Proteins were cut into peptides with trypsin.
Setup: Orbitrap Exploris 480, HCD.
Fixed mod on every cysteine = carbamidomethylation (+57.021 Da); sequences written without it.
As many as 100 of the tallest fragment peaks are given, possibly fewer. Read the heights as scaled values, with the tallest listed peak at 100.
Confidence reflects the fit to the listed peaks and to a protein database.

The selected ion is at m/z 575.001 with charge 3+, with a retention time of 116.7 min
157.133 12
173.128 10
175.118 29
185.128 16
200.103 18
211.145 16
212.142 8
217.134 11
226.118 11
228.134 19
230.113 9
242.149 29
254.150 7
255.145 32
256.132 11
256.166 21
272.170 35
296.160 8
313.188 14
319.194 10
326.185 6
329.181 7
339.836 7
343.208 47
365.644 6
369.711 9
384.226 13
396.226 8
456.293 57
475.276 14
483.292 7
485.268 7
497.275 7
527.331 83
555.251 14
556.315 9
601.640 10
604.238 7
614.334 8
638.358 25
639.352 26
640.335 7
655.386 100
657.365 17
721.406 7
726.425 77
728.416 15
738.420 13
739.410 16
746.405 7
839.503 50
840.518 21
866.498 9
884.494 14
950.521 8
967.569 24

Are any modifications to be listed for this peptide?
No, none.

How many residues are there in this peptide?
17 amino acid residues.

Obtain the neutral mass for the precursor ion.
1721.981 Da, i.e. (m/z − 1.00728) × 3.

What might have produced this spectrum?
AALQTATVQLAQALAPR
Probability correct: 99%
Next best: none

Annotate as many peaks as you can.
y1 at 175.118, y2 at 272.170, y3 at 343.208, y4 at 456.293, y5 at 527.331, y6 at 655.386, y7 at 726.425, y8 at 839.503, y9 at 967.569, b3 at 256.166, b4 at 384.226, b5 at 485.268, b6 at 556.315, b7 at 657.365, b9 at 884.494, y2-NH3 at 255.145, y3-NH3 at 326.185, y6-NH3 at 638.358, b7-H2O at 639.352, b7-NH3 at 640.335, b8-H2O at 738.420, b8-NH3 at 739.410, int. AL-CO at 157.133, int. AL at 185.128, int. AQ at 200.103, int. VQ at 228.134, int. QT at 230.113, int. LQ at 242.149, int. ALQ at 313.188, int. TVQ at 329.181

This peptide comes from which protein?
Short chain dehydrogenase/reductase SDR, oxidoreductase protein (Rmet_0182, Q1LS08), residues 172 to 188.

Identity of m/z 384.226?
m/z: 384.226 | Ion: b4 | Description: the first 4 residues (AALQ), charge 1+

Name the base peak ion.
The ion y6 gives the peak at m/z 655.386; it corresponds to the last 6 residues (QALAPR), charge 1+.

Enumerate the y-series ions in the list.
y1, y2, y3, y4, y5, y6, y7, y8 and y9.